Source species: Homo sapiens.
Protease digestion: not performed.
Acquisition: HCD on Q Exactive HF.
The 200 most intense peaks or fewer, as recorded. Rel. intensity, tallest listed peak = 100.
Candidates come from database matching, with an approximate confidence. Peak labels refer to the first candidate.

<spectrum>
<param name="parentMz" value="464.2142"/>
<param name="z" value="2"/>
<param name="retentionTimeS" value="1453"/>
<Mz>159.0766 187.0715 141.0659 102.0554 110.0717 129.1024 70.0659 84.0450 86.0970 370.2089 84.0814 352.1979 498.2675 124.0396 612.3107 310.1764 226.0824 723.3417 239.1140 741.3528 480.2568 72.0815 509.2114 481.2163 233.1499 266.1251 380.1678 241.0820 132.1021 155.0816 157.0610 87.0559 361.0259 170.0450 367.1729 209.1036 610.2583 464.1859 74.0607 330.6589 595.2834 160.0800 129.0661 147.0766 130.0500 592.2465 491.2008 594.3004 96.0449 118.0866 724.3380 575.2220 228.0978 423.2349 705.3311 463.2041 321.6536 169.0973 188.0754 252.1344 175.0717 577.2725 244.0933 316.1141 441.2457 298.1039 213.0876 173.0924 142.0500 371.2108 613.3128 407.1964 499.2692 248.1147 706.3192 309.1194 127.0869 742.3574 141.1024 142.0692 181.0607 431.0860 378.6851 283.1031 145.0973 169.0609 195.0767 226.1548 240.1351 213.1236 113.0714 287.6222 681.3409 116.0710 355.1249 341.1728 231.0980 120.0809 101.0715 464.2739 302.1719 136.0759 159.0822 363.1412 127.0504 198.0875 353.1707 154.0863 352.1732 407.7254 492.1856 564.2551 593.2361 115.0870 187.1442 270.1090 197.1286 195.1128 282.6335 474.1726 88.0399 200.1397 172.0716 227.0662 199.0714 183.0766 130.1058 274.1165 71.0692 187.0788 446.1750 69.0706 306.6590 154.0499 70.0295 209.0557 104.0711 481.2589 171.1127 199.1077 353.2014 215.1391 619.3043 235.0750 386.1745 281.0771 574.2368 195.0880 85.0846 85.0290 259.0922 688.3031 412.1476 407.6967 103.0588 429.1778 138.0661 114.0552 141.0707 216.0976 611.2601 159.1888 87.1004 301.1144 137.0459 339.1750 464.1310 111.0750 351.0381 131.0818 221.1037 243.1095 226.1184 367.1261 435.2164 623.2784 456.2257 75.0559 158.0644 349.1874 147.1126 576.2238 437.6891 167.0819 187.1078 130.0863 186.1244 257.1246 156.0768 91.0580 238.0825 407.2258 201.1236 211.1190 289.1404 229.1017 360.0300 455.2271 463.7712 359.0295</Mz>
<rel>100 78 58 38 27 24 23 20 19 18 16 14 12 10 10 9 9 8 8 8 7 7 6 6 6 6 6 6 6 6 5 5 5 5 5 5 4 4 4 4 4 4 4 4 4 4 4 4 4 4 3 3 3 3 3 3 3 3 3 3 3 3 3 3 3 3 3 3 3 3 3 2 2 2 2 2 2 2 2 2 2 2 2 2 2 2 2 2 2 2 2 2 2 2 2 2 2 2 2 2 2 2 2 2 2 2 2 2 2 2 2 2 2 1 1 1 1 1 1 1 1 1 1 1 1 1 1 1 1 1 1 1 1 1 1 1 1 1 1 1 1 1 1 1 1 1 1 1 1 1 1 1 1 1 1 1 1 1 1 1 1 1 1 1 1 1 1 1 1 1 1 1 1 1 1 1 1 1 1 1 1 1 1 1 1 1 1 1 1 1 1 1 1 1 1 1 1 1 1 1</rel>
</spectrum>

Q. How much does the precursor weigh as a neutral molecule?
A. Evaluating 2 × (m/z − 1.00728) gives 926.414 Da.

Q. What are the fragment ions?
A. 132.10 [y1 +I], 233.15 [y2 +T], 370.21 [y3 +H], 441.25 [y4 +A], 498.27 [y5 +G], 612.31 [y6 +N], 306.66 [y6++], 741.35 [y7 +E], 187.07 [b2 +GE], 316.11 [b3 +E], 215.14 [y2-H2O], 352.20 [y3-H2O], 423.23 [y4-H2O], 480.26 [y5-H2O], 594.30 [y6-H2O], 595.28 [y6-NH3], 723.34 [y7-H2O], 169.06 [b2-H2O], 298.10 [b3-H2O], 412.15 [b4-H2O], 159.08 [a2], 101.07 [internal GA-CO], 129.07 [internal GA], 172.07 [internal NG], 209.10 [internal AH], 211.12 [internal HT-CO], 216.10 [internal EN-CO], 221.10 [internal HT-H2O], 226.08 [internal EN-H2O], 231.10 [internal EE-CO], 239.11 [internal HT], 241.08 [internal EE-H2O], 243.11 [internal NGA], 244.09 [internal EN], 259.09 [internal EE], 266.13 [internal GAH], 283.10 [internal ENG-H2O], 301.11 [internal ENG], 367.17 [internal GAHT], 380.17 [internal NGAH], 74.06 [T immonium], 84.05 [E-H2O immonium], 86.10 [L/I immonium], 87.06 [N immonium], 102.06 [E immonium], 110.07 [H immonium], 87.10 [L/I immonium isotope], 103.06 [E immonium isotope], 111.08 [H immonium isotope], 160.08 [a2 isotope], 353.20 [y3-H2O isotope], 371.21 [y3 isotope], 481.26 [y5-H2O isotope], 499.27 [y5 isotope], 613.31 [y6 isotope], 742.36 [y7 isotope]

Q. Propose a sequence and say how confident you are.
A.
1. GEENGAHTI - confident, 99%

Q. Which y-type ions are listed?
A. y1, y2, y3, y4, y5, y6 and y7.

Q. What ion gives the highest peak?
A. m/z: 159.0766 | Ion: a2 | Description: the first 2 residues (GE), charge 1+, minus CO

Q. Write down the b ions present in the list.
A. b2 and b3.